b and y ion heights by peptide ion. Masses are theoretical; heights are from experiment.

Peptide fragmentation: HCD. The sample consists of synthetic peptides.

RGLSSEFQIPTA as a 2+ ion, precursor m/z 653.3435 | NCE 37
{191.103, 260} <y2>|{288.155, 919} <y3>|{315.664, 10} <b6 2+>|{389.198, 20} <b7 2+>|{401.239, 40} <y4>
{414.246, 20} <b4>|{501.278, 30} <b5>|{630.321, 509} <b6>|{777.389, 230} <b7>|{905.448, 999} <b8>
{1018.532, 390} <b9>

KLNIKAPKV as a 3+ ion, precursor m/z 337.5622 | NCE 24
{118.086, 618} <y1>|{172.121, 32} <y3 2+>|{207.639, 111} <y4 2+>|{242.186, 95} <b2>|{246.181, 254} <y2>
{271.687, 63} <y5 2+>|{328.229, 48} <y6 2+>|{334.726, 95} <b6 2+>|{343.234, 650} <y3>|{356.229, 159} <b3>
{383.253, 238} <b7 2+>|{385.250, 190} <y7 2+>|{414.271, 825} <y4>|{441.792, 999} <y8 2+>|{447.300, 508} <b8 2+>
{469.313, 206} <b4>|{542.366, 206} <y5>|{597.408, 79} <b5>|{655.450, 95} <y6>|{668.445, 79} <b6>
{765.498, 95} <b7>|{769.493, 63} <y7>

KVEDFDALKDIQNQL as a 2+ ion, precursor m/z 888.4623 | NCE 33
{132.102, 100} <y1>|{228.171, 433} <b2>|{260.160, 300} <y2>|{357.213, 599} <b3>|{374.203, 300} <y3>
{472.240, 666} <b4>|{502.262, 200} <y4>|{581.293, 500} <b10 2+>|{619.309, 300} <b5>|{637.835, 166} <b11 2+>
{701.864, 333} <b12 2+>|{710.359, 166} <y12 2+>|{734.336, 566} <b6>|{758.886, 266} <b13 2+>|{805.373, 599} <b7>
{822.915, 200} <b14 2+>|{824.415, 100} <y14 2+>|{858.468, 366} <y7>|{918.457, 999} <b8>|{971.552, 166} <y8>
{1042.589, 133} <y9>|{1046.552, 266} <b9>|{1157.616, 166} <y10>|{1161.579, 266} <b10>|{1274.663, 300} <b11>
{1304.684, 67} <y11>|{1402.721, 166} <b12>|{1419.711, 67} <y12>

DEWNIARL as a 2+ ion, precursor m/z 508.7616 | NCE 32
{132.102, 20} <y1>|{245.077, 210} <b2>|{288.203, 100} <y2>|{359.240, 509} <y3>|{386.727, 20} <y6 2+>
{431.156, 60} <b3>|{472.324, 400} <y4>|{545.199, 40} <b4>|{586.367, 999} <y5>|{658.283, 20} <b5>
{772.446, 739} <y6>

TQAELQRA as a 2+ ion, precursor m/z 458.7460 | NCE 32
{230.114, 260} <b2>|{246.156, 50} <y2>|{301.151, 50} <b3>|{374.215, 90} <y3>|{487.299, 200} <y4>
{616.341, 330} <y5>|{671.336, 10} <b6>|{687.378, 999} <y6>|{815.437, 30} <y7>

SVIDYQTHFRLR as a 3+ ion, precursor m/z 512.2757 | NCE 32
{175.119, 50} <y1>|{187.108, 130} <b2>|{288.203, 10} <y2>|{364.719, 10} <y5 2+>|{415.243, 20} <y6 2+>
{479.272, 40} <y7 2+>|{560.804, 559} <y8 2+>|{618.318, 509} <y9 2+>|{674.860, 999} <y10 2+>|{724.394, 20} <y11 2+>
{829.479, 10} <y6>

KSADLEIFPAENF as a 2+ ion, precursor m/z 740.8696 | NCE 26
{166.086, 110} <y1>|{280.129, 410} <y2>|{402.198, 40} <b4>|{409.172, 80} <y3>|{452.742, 30} <b8 2+>
{480.209, 20} <y4>|{501.269, 70} <b9 2+>|{515.282, 90} <b5>|{536.787, 50} <b10 2+>|{577.262, 849} <y5>
{601.309, 90} <b11 2+>|{644.325, 130} <b6>|{658.330, 60} <b12 2+>|{724.330, 370} <y6>|{757.409, 490} <b7>
{837.414, 20} <y7>|{904.477, 999} <b8>|{966.457, 10} <y8>|{1001.530, 30} <b9>|{1072.567, 170} <b10>
{1201.610, 250} <b11>|{1315.653, 20} <b12>

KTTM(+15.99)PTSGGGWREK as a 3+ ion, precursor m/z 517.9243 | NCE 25
{147.113, 50} <y1>|{230.150, 60} <b2>|{276.155, 20} <y2>|{309.672, 20} <y4 2+>|{331.198, 20} <b3>
{338.182, 60} <y5 2+>|{338.670, 130} <b6 2+>|{366.693, 120} <y6 2+>|{382.186, 10} <b7 2+>|{395.204, 200} <y7 2+>
{410.697, 20} <b8 2+>|{432.257, 30} <y3>|{438.720, 170} <y8 2+>|{478.233, 140} <b4>|{489.244, 20} <y9 2+>
{537.770, 410} <y10 2+>|{611.288, 120} <y11 2+>|{618.336, 40} <y4>|{638.809, 30} <b12 2+>|{661.812, 350} <y12 2+>
{675.357, 70} <y5>|{676.333, 60} <b6>|{703.330, 240} <b13 2+>|{712.335, 999} <y13 2+>|{732.379, 100} <y6>
{763.365, 50} <b7>|{789.400, 190} <y7>|{820.387, 30} <b8>|{876.432, 250} <y8>|{977.480, 20} <y9>
{1074.533, 70} <y10>